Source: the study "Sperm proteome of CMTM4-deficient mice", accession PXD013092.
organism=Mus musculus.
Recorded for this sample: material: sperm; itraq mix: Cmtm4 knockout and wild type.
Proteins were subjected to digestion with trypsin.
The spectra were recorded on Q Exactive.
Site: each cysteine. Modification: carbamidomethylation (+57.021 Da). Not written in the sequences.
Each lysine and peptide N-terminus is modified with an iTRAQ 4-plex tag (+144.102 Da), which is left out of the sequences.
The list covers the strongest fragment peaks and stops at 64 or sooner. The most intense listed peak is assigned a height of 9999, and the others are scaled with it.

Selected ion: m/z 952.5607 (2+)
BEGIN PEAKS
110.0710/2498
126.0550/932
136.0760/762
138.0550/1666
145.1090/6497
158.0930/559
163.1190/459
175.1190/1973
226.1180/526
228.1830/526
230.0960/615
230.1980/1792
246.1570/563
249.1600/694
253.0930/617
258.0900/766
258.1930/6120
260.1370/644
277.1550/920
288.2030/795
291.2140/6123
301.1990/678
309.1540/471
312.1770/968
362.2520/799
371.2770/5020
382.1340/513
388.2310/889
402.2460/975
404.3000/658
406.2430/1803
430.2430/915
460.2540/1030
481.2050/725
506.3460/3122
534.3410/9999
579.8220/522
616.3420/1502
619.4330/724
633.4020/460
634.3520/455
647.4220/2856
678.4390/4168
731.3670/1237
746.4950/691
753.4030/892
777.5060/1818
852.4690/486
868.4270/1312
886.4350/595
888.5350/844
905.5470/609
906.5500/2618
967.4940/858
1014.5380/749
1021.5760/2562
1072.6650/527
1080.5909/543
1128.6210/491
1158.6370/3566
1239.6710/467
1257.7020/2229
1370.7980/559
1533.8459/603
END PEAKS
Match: IIYIVHDEVKDK
Certainty: confident, 99%
Monoisotopic mass: 1903.1144 Da
Precursor error: -4.0 ppm
Bonds covered: 11 of 11
From protein: Proteasome subunit alpha type-3 (Psma3, O70435)
Location: 197-208
Observed mass: 1903.107 Da
Residues the ladder does not order: none
Explained peaks:
y1 291.2140
y2 406.2430
y3 678.4390
y4 777.5060
y5 906.5500
y6 1021.5760
y7 1158.6370
y7(2+) 579.8220
y8 1257.7020
y9 1370.7980
y10 1533.8459
b1 258.1930
b2 371.2770
b3 534.3410
b4 647.4220
b5 746.4950
y2-18 388.2310
y5-18 888.5350
a1 230.1980
a3 506.3460
a4 619.4330
internal-IY-28 249.1600
internal-HD 253.0930
internal-IY 277.1550
internal-HDE 382.1340
internal-VHDE 481.2050
internal-DEVK 616.3420
H immonium 110.0710
Y immonium 136.0760
whole tag 145.1090